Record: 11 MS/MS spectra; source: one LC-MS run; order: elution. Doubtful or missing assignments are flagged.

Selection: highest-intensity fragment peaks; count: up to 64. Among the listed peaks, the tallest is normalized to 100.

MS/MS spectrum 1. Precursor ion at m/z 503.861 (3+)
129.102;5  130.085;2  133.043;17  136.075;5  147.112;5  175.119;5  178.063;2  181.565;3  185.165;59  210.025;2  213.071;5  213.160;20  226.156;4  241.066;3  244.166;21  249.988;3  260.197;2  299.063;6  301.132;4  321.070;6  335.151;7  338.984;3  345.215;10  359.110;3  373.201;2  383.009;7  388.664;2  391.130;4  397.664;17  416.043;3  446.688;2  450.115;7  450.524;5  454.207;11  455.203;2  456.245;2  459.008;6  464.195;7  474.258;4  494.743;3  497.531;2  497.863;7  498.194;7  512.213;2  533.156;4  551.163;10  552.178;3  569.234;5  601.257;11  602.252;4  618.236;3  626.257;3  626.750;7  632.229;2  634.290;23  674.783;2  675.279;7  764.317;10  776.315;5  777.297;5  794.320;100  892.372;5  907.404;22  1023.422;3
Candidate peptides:
1. C(cam)PN(deam)NMQYHEC(cam)R (90%)
2. C(cam)PNN(deam)MQYHEC(cam)R (5%)
Same sequence; the site is what is uncertain.
Modifications: carbamidomethylation on C1, deamidation on N3 and carbamidomethylation on C10
Ion assignments (top candidate):
a1+: 133.043
imm Y: 136.075
y1+: 175.119
y4++: 301.132
y2+: 335.151
y6++: 446.688
y3+: 464.195
precursor-H2O+++: 497.863
precursor-NH3+++: 498.194
y7++: 512.213
y8++: 569.234
y4+: 601.257
y9-NH3++: 618.236
y9++: 626.750
y10++: 675.279
y5+: 764.317
y6+: 892.372
y7+: 1023.422

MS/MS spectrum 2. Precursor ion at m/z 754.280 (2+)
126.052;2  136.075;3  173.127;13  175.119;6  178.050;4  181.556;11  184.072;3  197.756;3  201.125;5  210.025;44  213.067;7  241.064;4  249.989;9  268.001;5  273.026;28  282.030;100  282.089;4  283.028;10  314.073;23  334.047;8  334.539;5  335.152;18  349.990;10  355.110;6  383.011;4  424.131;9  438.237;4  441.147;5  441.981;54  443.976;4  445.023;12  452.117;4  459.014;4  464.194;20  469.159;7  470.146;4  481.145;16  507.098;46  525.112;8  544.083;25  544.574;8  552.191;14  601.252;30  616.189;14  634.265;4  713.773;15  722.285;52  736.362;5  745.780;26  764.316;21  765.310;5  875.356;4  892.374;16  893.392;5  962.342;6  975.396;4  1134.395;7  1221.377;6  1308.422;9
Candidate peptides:
1. C(pyrocam)PNNM(ox)QYHEC(cam)R (75%)
Ion assignments:
imm Y: 136.075
y1+: 175.119
a2+: 213.067
b2+: 241.064
y2+: 335.152
b3+: 355.110
y3+: 464.194
b5-CH4SO+: 552.191
y4+: 601.252
b5+: 616.189
precursor-CH4SO++: 722.285
y5+: 764.316
y6-NH3+: 875.356
y6+: 892.374

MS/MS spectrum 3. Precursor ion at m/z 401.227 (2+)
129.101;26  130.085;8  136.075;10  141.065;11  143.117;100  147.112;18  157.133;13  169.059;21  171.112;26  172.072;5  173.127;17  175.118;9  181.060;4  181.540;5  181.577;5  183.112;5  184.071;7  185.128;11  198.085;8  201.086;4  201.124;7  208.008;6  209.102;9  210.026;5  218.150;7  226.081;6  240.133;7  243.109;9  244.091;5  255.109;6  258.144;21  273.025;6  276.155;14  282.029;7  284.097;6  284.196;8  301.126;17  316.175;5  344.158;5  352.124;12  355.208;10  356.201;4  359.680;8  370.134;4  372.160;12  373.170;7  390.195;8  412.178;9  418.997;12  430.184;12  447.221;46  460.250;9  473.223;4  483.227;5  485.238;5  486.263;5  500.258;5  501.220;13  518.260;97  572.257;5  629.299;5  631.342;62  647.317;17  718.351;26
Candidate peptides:
1. GLLAGNEK (99%)
Modifications: none
Peptide ends: one end was not made by the enzyme
Ion assignments:
y1-H2O+: 129.101
y1-NH3+: 130.085
a2+: 143.117
y1+: 147.112
LA-CO internal: 157.133
b2+: 171.112
GN internal: 172.072
LA internal: 185.128
NE-H2O internal: 226.081
AGN internal: 243.109
NE internal: 244.091
y2-H2O+: 258.144
y2+: 276.155
b3+: 284.196
y6++: 316.175
y3-NH3+: 373.170
y3+: 390.195
y4+: 447.221
y5+: 518.260
y6+: 631.342

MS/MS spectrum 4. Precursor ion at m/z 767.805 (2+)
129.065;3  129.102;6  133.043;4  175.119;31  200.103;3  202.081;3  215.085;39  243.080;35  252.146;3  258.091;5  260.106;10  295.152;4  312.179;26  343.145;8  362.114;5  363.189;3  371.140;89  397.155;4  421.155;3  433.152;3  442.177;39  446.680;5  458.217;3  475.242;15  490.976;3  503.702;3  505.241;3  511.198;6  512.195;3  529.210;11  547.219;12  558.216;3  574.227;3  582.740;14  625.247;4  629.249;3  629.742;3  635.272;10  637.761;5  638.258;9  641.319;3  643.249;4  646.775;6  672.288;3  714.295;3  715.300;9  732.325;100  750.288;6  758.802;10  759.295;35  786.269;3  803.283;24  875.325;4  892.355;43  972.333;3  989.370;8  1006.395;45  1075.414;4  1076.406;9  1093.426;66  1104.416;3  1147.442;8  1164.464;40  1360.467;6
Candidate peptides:
1. C(pyrocam)VQASNC(cam)PC(cam)YHR (75%)
Ion assignments:
imm C(cam): 133.043
y1+: 175.119
QA internal: 200.103
SN internal: 202.081
a2+: 215.085
b2+: 243.080
C(cam)P internal: 258.091
y2-NH3+: 295.152
y2+: 312.179
a3+: 343.145
SNC(cam) internal: 362.114
b3+: 371.140
PC(cam)Y internal: 421.155
ASNC(cam) internal: 433.152
b4+: 442.177
y6++: 446.680
y3-NH3+: 458.217
y3+: 475.242
y7++: 503.702
b5-H2O+: 511.198
b5+: 529.210
y8++: 547.219
PC(cam)YH internal: 558.216
y9-NH3++: 574.227
y9++: 582.740
b6-H2O+: 625.247
y4+: 635.272
y10-H2O++: 637.761
y10-NH3++: 638.258
b6+: 643.249
y10++: 646.775
y5-NH3+: 715.300
y5+: 732.325
precursor-H2O++: 758.802
precursor-NH3++: 759.295
b7-NH3+: 786.269
b7+: 803.283
y6-NH3+: 875.325
y6+: 892.355
y7-NH3+: 989.370
y7+: 1006.395
y8-H2O+: 1075.414
y8-NH3+: 1076.406
y8+: 1093.426
y9-NH3+: 1147.442
y9+: 1164.464
b11+: 1360.467

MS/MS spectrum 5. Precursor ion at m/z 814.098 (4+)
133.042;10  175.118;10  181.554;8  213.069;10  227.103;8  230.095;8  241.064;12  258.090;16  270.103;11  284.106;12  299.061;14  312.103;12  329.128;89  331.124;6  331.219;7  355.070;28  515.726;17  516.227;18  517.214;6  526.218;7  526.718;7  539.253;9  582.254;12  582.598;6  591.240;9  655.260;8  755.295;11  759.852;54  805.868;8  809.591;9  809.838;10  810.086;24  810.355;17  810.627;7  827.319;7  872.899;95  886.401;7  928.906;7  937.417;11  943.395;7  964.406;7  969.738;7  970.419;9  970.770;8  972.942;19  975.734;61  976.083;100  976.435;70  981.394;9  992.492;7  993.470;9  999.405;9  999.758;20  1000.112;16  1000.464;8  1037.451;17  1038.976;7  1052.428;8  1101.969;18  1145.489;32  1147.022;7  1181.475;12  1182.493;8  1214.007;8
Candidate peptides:
1. C(cam)PAPGDTQHSEEAEPEPSQEAESGSWERGV (90%)
Modifications: carbamidomethylation on C1
Peptide ends: one end was not made by the enzyme
Ion assignments:
a1+: 133.042
EP internal: 227.103
a2+: 230.095
b2+: 258.090
b3+: 329.128
b10-H2O++: 517.214
b10++: 526.218
b10++ isotope: 526.718
y10++: 539.253
b12++: 655.260
b14++: 755.295
y14++: 759.852
precursor-H2O++++: 809.591
precursor-NH3++++: 809.838
precursor-NH3++++ isotope: 810.086
b8+: 827.319
y16++: 872.899
y17-NH3++: 928.906
y17++: 937.417
y26+++: 943.395
b9+: 964.406
y18++: 972.942
y27+++: 975.734
y19++: 1037.451
y20++: 1101.969
y21++: 1145.489
y22++: 1214.007

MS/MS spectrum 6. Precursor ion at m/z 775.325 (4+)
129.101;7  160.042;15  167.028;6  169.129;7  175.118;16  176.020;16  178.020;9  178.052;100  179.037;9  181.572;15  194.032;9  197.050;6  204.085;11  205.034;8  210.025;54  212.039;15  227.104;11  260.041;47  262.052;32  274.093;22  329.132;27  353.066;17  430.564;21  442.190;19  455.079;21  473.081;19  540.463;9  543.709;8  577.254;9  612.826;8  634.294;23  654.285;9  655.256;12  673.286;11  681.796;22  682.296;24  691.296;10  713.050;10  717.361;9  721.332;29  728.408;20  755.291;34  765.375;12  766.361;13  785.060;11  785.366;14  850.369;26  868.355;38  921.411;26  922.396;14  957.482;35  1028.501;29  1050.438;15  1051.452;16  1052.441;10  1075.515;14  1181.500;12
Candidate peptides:
1. C(cam)PAPGDTQHSEEAEPEPSQEAESGSWER with an M+1 precursor (90%)
Modifications: carbamidomethylation on C1
Ion assignments:
y1+: 175.118
b3+: 329.132
EPSQ internal: 442.190
y5+: 634.294
b12++: 655.256
y12-NH3++: 673.286
y12++: 681.796
y12++ isotope: 682.296
y6+: 721.332
b14++: 755.291
y7+: 850.369
b16++: 868.355
y8+: 921.411
y9+: 1050.438

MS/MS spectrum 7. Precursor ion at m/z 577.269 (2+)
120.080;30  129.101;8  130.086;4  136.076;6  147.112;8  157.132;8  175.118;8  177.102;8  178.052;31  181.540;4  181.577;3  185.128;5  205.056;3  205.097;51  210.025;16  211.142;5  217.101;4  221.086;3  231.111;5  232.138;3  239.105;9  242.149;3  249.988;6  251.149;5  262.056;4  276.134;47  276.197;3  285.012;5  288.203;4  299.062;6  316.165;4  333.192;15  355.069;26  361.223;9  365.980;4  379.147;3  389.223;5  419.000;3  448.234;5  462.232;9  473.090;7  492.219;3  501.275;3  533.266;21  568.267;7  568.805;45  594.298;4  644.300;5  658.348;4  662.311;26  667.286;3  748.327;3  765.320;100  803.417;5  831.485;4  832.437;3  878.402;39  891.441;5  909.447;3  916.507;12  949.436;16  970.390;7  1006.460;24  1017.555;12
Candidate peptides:
1. FGALCEAETGR (99%)
Modifications: none
Ion assignments:
imm F: 120.080
AL-CO internal: 157.132
y1+: 175.118
a2+: 177.102
AL internal: 185.128
b2+: 205.097
LC internal: 217.101
y2+: 232.138
GAL internal: 242.149
b3+: 276.134
y3-NH3+: 316.165
y3+: 333.192
a4+: 361.223
b4+: 389.223
y4+: 462.232
b5+: 492.219
y5+: 533.266
precursor-H2O++: 568.267
y6-H2O+: 644.300
y6+: 662.311
y7+: 765.320
y8+: 878.402
y9+: 949.436
y10+: 1006.460

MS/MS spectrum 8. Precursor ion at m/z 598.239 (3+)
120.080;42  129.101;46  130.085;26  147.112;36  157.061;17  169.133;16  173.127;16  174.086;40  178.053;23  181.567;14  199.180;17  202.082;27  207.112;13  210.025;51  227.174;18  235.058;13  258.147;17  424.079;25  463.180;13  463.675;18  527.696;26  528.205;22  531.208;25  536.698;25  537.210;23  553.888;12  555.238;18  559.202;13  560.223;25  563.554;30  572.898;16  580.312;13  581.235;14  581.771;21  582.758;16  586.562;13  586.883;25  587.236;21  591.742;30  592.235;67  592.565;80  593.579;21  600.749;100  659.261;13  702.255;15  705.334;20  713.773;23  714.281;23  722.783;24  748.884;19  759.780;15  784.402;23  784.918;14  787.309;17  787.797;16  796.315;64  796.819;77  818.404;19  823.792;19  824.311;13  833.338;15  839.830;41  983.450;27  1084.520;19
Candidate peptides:
1. NSFEDPC(cam)SLSVENEK plus a calcium ion in place of two protons (+37.947 Da), site not determined (40%)
Ion assignments:
imm F: 120.080
y1-H2O+: 129.101
y1-NH3+: 130.085
y1+: 147.112
a2+: 174.086
b2+: 202.082
y2-H2O+: 258.147
y13+++: 531.208
y14+++: 560.223
y10++: 581.771
precursor-H2O+++: 592.235
precursor-NH3+++: 592.565
y6+: 705.334
y12-H2O++: 713.773
y12-NH3++: 714.281
y12++: 722.783
y13-H2O++: 787.309
y13-NH3++: 787.797
y13++: 796.315
y13++ isotope: 796.819
y14++: 839.830

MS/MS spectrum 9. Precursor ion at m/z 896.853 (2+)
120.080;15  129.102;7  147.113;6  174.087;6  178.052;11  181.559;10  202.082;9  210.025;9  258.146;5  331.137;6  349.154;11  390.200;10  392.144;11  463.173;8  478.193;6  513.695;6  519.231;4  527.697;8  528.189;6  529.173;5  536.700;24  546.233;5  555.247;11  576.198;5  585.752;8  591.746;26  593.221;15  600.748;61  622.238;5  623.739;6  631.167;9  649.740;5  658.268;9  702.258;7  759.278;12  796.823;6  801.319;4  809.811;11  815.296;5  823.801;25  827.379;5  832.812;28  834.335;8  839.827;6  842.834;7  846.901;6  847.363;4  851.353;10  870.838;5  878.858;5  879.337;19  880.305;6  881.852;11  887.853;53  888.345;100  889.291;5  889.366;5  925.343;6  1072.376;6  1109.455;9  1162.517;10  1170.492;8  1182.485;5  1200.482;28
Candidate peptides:
1. NSFEDPC(cam)SLSVENEK plus a calcium ion in place of two protons (+37.947 Da), site not determined (90%)
Ion assignments:
imm F: 120.080
y1-H2O+: 129.102
y1+: 147.113
a2+: 174.087
b2+: 202.082
y2-H2O+: 258.146
b3-H2O+: 331.137
b3+: 349.154
y3+: 390.200
FED internal: 392.144
b4+: 478.193
b5-NH3+: 576.198
y10-H2O++: 591.746
b5+: 593.221
y10++: 600.748
y11-NH3++: 649.740
y11++: 658.268
y14++: 839.827
precursor-H2O++: 887.853
precursor-NH3++: 888.345
y10-H2O+: 1182.485
y10+: 1200.482

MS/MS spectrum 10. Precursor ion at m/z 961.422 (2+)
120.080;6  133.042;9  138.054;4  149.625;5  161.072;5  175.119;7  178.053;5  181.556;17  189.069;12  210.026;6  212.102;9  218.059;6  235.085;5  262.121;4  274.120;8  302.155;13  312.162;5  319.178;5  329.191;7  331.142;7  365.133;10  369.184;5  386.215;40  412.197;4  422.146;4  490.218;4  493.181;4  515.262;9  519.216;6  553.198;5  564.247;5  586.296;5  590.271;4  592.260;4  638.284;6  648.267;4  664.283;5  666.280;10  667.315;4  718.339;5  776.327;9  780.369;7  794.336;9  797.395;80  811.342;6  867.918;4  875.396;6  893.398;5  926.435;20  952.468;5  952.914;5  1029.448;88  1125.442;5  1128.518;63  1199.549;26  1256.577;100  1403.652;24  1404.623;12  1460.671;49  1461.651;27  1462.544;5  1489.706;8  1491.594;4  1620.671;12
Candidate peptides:
1. MLC(cam)GFGAVC(cam)EPNAEGPGR (55%)
2. MLGC(cam)FGAVC(cam)EPNAEGPGR (30%)
3. MLC(cam)GGFAVC(cam)EPNAEGPGR (10%)
The peaks leave doubt about the order of one residue pair.
Ion assignments (top candidate):
imm F: 120.080
imm C(cam): 133.042
y1+: 175.119
PN internal: 212.102
C(cam)G internal: 218.059
GFG internal: 262.121
LC(cam) internal: 274.120
y3-NH3+: 312.162
y3+: 329.191
LC(cam)G internal: 331.142
y4-NH3+: 369.184
y4+: 386.215
y5+: 515.262
y6+: 586.296
a6+: 638.284
b6-H2O+: 648.267
b6+: 666.280
y8-NH3+: 780.369
y8+: 797.395
y9+: 926.435
precursor-NH3++: 952.914
b10+: 1125.442
y12+: 1256.577
y14+: 1460.671

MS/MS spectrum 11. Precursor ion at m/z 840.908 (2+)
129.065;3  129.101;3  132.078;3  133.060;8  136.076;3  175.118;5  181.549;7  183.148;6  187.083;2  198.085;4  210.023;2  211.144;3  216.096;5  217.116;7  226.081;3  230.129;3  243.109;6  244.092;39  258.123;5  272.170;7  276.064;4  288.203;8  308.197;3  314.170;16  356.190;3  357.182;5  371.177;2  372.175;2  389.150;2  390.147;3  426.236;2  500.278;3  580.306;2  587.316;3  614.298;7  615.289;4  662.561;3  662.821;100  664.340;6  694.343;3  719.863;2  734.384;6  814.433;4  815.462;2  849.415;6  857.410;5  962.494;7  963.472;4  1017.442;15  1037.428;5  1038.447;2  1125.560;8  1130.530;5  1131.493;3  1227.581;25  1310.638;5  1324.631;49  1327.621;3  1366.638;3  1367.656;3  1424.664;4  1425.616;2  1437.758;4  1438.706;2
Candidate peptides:
1. N(deam)QLPPIC(cam)YNYEIR (80%)
2. NQ(deam)LPPIC(cam)YNYEIR (15%)
Same sequence; the site is what is uncertain.
Ion assignments (top candidate):
imm Y: 136.076
y1+: 175.118
LP-CO internal: 183.148
LP internal: 211.144
a2+: 216.096
b2-H2O+: 226.081
b2+: 244.092
y2+: 288.203
LPP internal: 308.197
b3+: 357.182
y4+: 580.306
y9++: 614.298
y10++: 662.821
y5+: 694.343
y6+: 857.410
y7+: 1017.442
y8+: 1130.530
y9+: 1227.581
y10+: 1324.631

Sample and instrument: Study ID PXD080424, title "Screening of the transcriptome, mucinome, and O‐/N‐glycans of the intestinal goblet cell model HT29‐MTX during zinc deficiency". Sample species: Homo sapiens. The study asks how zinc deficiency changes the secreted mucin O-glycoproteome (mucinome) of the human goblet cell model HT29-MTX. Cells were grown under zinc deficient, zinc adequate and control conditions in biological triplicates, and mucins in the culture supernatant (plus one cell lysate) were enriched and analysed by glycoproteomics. Enzyme: trypsin. Instrument: Orbitrap Eclipse (fragmentation by HCD).